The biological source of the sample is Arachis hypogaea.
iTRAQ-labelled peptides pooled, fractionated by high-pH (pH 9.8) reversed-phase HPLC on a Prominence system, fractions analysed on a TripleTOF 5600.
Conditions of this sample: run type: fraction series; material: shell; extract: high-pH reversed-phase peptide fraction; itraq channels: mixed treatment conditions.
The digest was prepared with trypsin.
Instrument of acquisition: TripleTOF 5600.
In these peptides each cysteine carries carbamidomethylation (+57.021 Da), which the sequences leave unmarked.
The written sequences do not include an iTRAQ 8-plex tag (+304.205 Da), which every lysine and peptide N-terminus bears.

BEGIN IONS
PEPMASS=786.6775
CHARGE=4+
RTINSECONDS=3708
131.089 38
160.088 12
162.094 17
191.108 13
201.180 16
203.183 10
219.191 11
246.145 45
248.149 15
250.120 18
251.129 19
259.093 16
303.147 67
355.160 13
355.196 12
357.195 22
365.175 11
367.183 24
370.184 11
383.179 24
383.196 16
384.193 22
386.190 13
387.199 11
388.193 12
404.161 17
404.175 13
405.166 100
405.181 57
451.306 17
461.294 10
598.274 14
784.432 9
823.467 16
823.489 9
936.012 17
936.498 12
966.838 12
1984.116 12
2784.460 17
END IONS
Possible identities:
  VGYPTLTAFTEFLSQFDVPSSTK - possible, 60%
  QTLM[Oxidation]ELTLNEQLRERQEMEK - unlikely, 5%
More than one peptide fits the precursor and some of the fragments.
Neutral mass: 3142.681 Da
Identified fragments (top candidate): 461.294 (b2), 823.489 (y5), 936.498 (y14-H2O++)